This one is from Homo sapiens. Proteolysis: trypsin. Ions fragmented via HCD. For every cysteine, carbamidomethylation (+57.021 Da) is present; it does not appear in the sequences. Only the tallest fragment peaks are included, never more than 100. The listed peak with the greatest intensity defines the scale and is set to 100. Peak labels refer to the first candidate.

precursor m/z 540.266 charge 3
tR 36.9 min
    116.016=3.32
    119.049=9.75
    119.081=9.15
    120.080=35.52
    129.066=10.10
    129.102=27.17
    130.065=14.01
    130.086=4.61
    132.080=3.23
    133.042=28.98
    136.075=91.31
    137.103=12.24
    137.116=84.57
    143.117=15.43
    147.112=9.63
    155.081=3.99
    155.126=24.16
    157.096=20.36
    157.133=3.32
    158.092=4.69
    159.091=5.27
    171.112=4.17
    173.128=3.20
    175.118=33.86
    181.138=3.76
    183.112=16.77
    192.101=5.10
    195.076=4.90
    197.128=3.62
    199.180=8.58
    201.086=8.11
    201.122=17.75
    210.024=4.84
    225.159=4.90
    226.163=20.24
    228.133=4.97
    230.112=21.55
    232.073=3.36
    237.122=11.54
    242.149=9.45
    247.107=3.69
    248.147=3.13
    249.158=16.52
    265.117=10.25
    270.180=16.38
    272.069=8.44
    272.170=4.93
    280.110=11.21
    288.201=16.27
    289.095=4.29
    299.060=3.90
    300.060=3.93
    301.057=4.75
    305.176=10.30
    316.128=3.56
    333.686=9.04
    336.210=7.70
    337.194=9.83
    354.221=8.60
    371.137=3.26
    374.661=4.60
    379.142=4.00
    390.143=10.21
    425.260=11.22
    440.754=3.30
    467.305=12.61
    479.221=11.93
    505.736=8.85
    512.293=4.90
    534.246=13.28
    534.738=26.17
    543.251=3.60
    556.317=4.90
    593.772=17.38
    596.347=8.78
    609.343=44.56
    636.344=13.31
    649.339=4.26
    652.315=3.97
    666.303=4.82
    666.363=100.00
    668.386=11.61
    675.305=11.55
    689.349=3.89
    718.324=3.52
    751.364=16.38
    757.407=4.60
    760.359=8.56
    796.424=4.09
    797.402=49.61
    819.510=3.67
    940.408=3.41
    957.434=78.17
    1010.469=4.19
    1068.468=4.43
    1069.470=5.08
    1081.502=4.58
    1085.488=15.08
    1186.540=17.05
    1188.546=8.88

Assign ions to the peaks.
y6 = 666.363, immonium Y = 136.075, y8 = 957.434, y7 = 797.402, y5 = 609.343, y1 = 175.118, immonium C(cam) = 133.042, a2 = 129.102, y9-NH3^2+ = 534.738, internal-TQ = 230.112, b2 = 157.096, y10^2+ = 593.772, y10 = 1186.540, b3 = 270.180, y2 = 288.201, internal-GL-CO = 143.117, y9 = 1085.488, y9-H2O^2+ = 534.246, y8^2+ = 479.221, y11^2+ = 675.305, internal-YT-CO = 237.122, y3 = 425.260, y5^2+ = 305.176, internal-YT = 265.117, internal-TQC = 390.143, y6^2+ = 333.686, y13^2+ = 760.359, y9-NH3 M+1 = 1069.470, y4 = 512.293, y1-NH3 = 158.092, y9-NH3 = 1068.468, internal-QC = 289.095, y6-NH3 = 649.339, internal-GL = 171.112, internal-GP = 155.081, internal-YT-H2O = 247.107, y9^2+ = 543.251, y8-NH3 = 940.408

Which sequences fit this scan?
VGLYTQCMGPSHLR, 99%

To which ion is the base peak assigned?
Assignment for m/z 666.363: y6, i.e. the last 6 residues (GPSHLR), charge 1+.

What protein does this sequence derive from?
Slit homolog 2 protein (SLIT2, O94813), residues 230 to 243.